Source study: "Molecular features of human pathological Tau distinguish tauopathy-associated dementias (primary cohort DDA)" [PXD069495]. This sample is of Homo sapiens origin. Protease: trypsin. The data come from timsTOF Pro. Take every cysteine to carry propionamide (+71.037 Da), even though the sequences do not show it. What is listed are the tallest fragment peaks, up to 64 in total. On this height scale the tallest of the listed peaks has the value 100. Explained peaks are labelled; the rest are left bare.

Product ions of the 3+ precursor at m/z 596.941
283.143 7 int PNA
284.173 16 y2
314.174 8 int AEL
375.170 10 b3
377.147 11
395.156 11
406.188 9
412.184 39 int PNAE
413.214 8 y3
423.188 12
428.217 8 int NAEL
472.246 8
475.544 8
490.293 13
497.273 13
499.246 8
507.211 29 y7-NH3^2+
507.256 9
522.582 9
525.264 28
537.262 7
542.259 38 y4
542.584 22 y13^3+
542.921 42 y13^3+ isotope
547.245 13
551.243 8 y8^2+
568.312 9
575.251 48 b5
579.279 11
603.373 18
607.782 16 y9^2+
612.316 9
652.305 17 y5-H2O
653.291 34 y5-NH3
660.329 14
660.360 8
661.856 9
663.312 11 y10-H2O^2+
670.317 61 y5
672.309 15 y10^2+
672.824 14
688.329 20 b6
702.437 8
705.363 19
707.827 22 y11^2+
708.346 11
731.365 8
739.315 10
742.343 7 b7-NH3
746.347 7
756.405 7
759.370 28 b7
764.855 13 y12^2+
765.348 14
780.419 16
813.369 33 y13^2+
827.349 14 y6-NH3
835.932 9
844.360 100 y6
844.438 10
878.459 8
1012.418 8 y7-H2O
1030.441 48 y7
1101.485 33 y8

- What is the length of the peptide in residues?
  The peptide has 14 residues.

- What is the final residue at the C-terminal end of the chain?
  Lysine (K)

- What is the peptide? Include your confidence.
  YPNAELAWCQEEHK
Assignment confidence: 0.99